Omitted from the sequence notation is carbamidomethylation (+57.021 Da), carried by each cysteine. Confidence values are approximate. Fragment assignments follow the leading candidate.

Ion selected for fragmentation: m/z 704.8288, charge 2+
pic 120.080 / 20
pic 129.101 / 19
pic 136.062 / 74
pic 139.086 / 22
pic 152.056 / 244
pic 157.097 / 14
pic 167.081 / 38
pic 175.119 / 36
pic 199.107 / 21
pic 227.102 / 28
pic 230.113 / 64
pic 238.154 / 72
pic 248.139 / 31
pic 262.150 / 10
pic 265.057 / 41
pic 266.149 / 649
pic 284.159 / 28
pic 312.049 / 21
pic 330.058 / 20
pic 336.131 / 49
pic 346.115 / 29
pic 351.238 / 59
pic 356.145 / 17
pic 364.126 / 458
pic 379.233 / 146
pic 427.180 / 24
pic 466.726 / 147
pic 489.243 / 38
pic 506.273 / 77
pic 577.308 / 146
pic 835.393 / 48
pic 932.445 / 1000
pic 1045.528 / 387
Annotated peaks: y1+ +R (175.119), y2+ +S (262.150), y4+ +PF (506.273), y5+ +A (577.308), y7+ +EE (835.393), y8+ +P (932.445), y8++ (466.726), y9+ +L (1045.528), b2+ +S(ph)P (265.057), b3+ +V (364.126), y4-NH3+ (489.243), b2-H3PO4+ (167.081), b3-H3PO4+ (266.149), b3-H2O+ (346.115), b4-H3PO4+ (379.233), a3+ (336.131), PE-CO internal (199.107), PE internal (227.102), PEE internal (356.145), PEEA internal (427.180), imm. F (120.080)
Candidate: S(ph)PVLPEEAPFSR
Estimated confidence: secure, 99%
Next best: none in contention
Modified residues: phosphorylation on S1 | Formula: C60H94N15O22P | Precursor mass error: -0.4 ppm | Intensity explained: 84% | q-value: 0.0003 | Residues the ladder does not order: S1-P2, P9-F10

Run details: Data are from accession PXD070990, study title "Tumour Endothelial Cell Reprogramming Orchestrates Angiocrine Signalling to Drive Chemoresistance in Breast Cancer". The sample material stems from Mus musculus. Conditions of this sample: strain: MMTV-PyMT tumour-derived cancer cells; material: cultured tumour epithelial cells; time: 2 days; extract: phosphopeptides (TiO2 enrichment). Digestion was done with trypsin. The spectra were recorded on Q Exactive.